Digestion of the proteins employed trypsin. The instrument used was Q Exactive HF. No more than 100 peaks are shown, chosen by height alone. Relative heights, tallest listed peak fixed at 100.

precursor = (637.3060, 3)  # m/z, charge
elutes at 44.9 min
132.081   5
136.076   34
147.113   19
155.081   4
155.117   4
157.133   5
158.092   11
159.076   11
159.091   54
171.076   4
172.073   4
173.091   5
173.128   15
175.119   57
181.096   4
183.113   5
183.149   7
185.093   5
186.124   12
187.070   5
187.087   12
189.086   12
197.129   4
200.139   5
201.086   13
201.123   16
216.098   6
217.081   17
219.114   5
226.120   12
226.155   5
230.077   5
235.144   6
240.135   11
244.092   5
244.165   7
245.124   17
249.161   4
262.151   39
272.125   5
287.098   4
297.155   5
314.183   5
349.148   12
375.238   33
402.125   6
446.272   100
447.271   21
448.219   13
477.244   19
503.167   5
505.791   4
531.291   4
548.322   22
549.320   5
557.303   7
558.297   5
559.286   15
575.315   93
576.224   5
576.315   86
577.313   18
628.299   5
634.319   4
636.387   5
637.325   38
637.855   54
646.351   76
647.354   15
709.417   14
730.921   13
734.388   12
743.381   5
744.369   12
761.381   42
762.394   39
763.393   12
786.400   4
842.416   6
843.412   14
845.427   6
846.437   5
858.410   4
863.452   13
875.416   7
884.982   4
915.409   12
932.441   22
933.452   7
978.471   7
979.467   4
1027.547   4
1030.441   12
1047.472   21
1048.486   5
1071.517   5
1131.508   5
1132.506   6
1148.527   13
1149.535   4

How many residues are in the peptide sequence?
Number of residues: 17.

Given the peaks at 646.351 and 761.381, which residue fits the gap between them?
It works out to 115.030, which fits aspartate (D) (residue mass 115.027).

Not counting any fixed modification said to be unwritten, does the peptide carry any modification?
The answer is no.

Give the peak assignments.
175.119,y(1)
262.151,y(2)
375.238,y(3)
446.272,y(4)
575.315,y(5)
646.351,y(6)
761.381,y(7)
875.416,y(8)
932.441,y(9)
1047.472,y(10)
1148.527,y(11)
186.124,b(2)
314.183,b(3)
477.244,b(4)
762.394,b(6)
978.471,b(8)
158.092,y(1)-NH3
245.124,y(2)-NH3
557.303,y(5)-H2O
915.409,y(9)-NH3
1030.441,y(10)-NH3
297.155,b(3)-NH3
558.297,b(5)-H2O
559.286,b(5)-NH3
845.427,b(7)-H2O
1132.506,b(10)-NH3
159.076,internal DA-CO
172.073,internal GN
173.091,internal AE-CO
173.128,internal IS-CO
183.113,internal IS-H2O
187.070,internal DA
189.086,internal TD-CO
201.086,internal AE
201.123,internal IS
217.081,internal TD
230.077,internal ND
272.125,internal AEA
287.098,internal DGN
349.148,internal GQY
402.125,internal DGND
448.219,internal GQYV
136.076,Imm-Y
159.091,Imm-W
447.271,y(4) isotope
647.354,y(6) isotope
763.393,b(6) isotope
846.437,b(7)-H2O isotope
933.452,y(9) isotope
979.467,b(8) isotope
1149.535,y(11) isotope

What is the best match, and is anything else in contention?
KGQYVWTDGNDAEAISR
Confidence: 99%

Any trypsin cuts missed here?
It contains 1, located after K1.